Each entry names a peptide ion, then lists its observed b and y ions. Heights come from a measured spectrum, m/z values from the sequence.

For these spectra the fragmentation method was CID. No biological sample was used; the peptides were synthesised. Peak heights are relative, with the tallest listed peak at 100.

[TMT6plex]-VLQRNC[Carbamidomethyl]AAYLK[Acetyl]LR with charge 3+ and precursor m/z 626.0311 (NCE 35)
286.20|1.0 [y4^2]
288.20|4.0 [y2]
329.24|13.0 [b1]
363.74|19.0 [b4^2]
367.73|2.0 [y5^2]
403.25|1.0 [y6^2]
420.77|9.0 [b5^2]
438.77|7.0 [y7^2]
442.32|17.0 [b2]
458.31|14.0 [y3]
500.78|13.0 [b6^2]
518.78|3.0 [y8^2]
536.30|16.0 [b7^2]
570.38|20.0 [b3]
571.39|41.0 [y4]
575.81|3.0 [y9^2]
653.86|47.0 [y10^2]
709.89|31.0 [b10^2]
717.89|6.0 [y11^2]
726.48|3.0 [b4]
734.46|31.0 [y5]
774.43|49.0 [y12^2]
794.95|100.0 [b11^2]
805.49|37.0 [y6]
840.53|2.0 [b5]
851.49|41.0 [b12^2]
876.53|23.0 [y7]
1036.56|6.0 [y8]
1142.63|2.0 [b8]
1150.60|7.0 [y9]
1305.69|2.0 [b9]
1418.78|2.0 [b10]

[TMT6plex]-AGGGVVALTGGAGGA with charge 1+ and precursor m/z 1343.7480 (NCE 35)
415.25|7.0 [b3]
472.27|22.0 [b4]
490.23|2.0 [y7]
571.34|50.0 [b5]
603.31|2.0 [y8]
670.41|77.0 [b6]
674.35|2.0 [y9]
741.45|100.0 [b7]
773.42|2.0 [y10]
854.53|88.0 [b8]
872.48|1.0 [y11]
955.58|57.0 [b9]
1012.60|22.0 [b10]
1043.55|2.0 [y14]
1069.62|50.0 [b11]
1140.66|83.0 [b12]
1197.68|35.0 [b13]
1254.70|38.0 [b14]

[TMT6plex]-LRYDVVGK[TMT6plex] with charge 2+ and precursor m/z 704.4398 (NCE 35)
343.25|4.1 [b1]
376.28|12.3 [y1]
433.30|23.3 [y2]
499.36|11.0 [b2]
516.81|1.4 [b7^2]
532.37|15.1 [y3]
533.32|8.2 [y7^2]
631.43|100.0 [y4]
662.42|6.8 [b3]
746.46|8.2 [y5]
777.45|91.8 [b4]
876.51|8.2 [b5]
909.52|16.4 [y6]
975.58|11.0 [b6]
1032.60|6.8 [b7]
1065.63|1.4 [y7]

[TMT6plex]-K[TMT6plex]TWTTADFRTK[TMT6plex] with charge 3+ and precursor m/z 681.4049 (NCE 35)
376.28|6.0 [y1]
390.75|100.0 [y4^2]
437.78|1.0 [b3^2]
448.26|1.0 [y5^2]
477.32|11.0 [y2]
488.31|2.0 [b4^2]
538.83|3.0 [b5^2]
574.35|3.0 [b6^2]
587.43|4.0 [b1]
631.86|13.0 [b7^2]
633.42|1.0 [y3]
688.48|1.0 [b2]
705.40|1.0 [b8^2]
728.39|4.0 [y10^2]
780.49|11.0 [y4]
783.45|3.0 [b9^2]
833.97|1.0 [b10^2]
874.56|1.0 [b3]
1262.71|41.0 [b7]

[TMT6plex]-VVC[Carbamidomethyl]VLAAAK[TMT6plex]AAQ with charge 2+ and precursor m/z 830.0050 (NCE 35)
329.24|27.0 [b1]
394.75|1.0 [y6^2]
428.31|30.0 [b2]
430.26|5.0 [y7^2]
486.81|100.0 [y8^2]
536.34|2.0 [y9^2]
588.34|25.0 [b3]
616.36|8.0 [y10^2]
646.41|13.0 [y4]
665.89|12.0 [y11^2]
685.93|91.0 [b9^2]
687.41|32.0 [b4]
717.45|25.0 [y5]
721.45|75.0 [b10^2]
756.97|95.0 [b11^2]
788.48|25.0 [y6]
800.49|32.0 [b5]
859.52|23.0 [y7]
871.53|24.0 [b6]
942.56|19.0 [b7]
972.60|23.0 [y8]
1013.60|13.0 [b8]
1071.67|13.0 [y9]
1231.70|18.0 [y10]
1330.77|25.0 [y11]
1512.93|2.0 [b11]

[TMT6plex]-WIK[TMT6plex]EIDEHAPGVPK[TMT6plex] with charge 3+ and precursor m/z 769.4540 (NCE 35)
376.28|6.0 [y1]
416.25|1.0 [b1]
473.33|23.0 [y2]
508.32|5.0 [b4^2]
532.31|1.0 [y8^2]
564.86|3.0 [b5^2]
572.40|2.0 [y3]
589.82|1.0 [y9^2]
622.38|29.0 [b6^2]
629.42|2.0 [y4]
646.36|2.0 [y10^2]
686.90|10.0 [b7^2]
710.89|2.0 [y11^2]
726.47|100.0 [y5]
755.43|19.0 [b8^2]
790.95|47.0 [b9^2]
797.51|5.0 [y6]
839.47|2.0 [b10^2]
867.98|2.0 [b11^2]
889.51|1.0 [y12^2]
917.52|12.0 [b12^2]
934.57|2.0 [y7]
946.06|1.0 [y13^2]
966.04|3.0 [b13^2]
1015.63|2.0 [b4]
1063.61|3.0 [y8]
1178.64|1.0 [y9]
1243.75|4.0 [b6]
1372.79|2.0 [b7]

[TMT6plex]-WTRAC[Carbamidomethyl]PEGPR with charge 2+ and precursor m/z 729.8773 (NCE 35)
272.17|25.0 [y2]
329.19|75.0 [y3]
555.29|75.0 [y5]
565.78|25.0 [b7^2]
642.82|25.0 [b9^2]
673.40|50.0 [b3]
715.32|100.0 [y6]
786.36|25.0 [y7]
1130.56|100.0 [b7]
1284.64|25.0 [b9]

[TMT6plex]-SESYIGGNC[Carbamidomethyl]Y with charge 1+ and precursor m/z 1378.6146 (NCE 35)
446.24|15.0 [b2]
533.28|26.0 [b3]
570.20|1.0 [y5]
683.28|4.0 [y6]
696.34|81.0 [b4]
809.42|100.0 [b5]
846.35|3.0 [y7]
866.45|38.0 [b6]
923.47|25.0 [b7]
933.38|2.0 [y8]
1037.51|55.0 [b8]
1062.42|10.0 [y9]
1197.54|43.0 [b9]

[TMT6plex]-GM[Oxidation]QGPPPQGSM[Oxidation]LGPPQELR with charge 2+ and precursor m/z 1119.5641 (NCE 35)
739.41|100.0 [y6]
796.43|100.0 [y7]
1056.55|100.0 [y9]
1619.82|50.0 [y15]

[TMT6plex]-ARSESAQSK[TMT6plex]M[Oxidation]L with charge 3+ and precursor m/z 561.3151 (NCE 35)
480.26|50.0 [b7^2]
523.78|100.0 [b8^2]

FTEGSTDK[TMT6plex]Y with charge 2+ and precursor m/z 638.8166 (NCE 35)
249.12|10.0 [b2]
378.17|5.0 [b3]
421.73|3.0 [y5^2]
435.19|7.0 [b4]
450.24|1.0 [y6^2]
514.76|55.0 [y7^2]
522.22|14.0 [b5]
539.34|100.0 [y2]
548.28|59.0 [b8^2]
565.28|16.0 [y8^2]
623.27|15.0 [b6]
654.37|31.0 [y3]
738.29|12.0 [b7]
755.41|35.0 [y4]
842.45|17.0 [y5]
899.47|40.0 [y6]
1028.51|17.0 [y7]

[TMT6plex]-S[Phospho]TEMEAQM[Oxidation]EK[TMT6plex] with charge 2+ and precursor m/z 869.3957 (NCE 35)
376.28|43.0 [y1]
397.17|19.0 [b1]
426.23|2.0 [y5^2]
498.22|3.0 [b2]
505.32|21.0 [y2]
556.27|5.0 [y7^2]
627.26|16.0 [b3]
652.35|19.0 [y3]
671.32|2.0 [y9^2]
758.30|24.0 [b4]
780.41|49.0 [y4]
851.45|100.0 [y5]
887.34|34.0 [b5]
958.38|16.0 [b6]
980.49|27.0 [y6]
1086.44|12.0 [b7]
1111.53|22.0 [y7]
1233.47|6.0 [b8]
1240.58|6.0 [y8]
1341.62|18.0 [y9]
1362.52|11.0 [b9]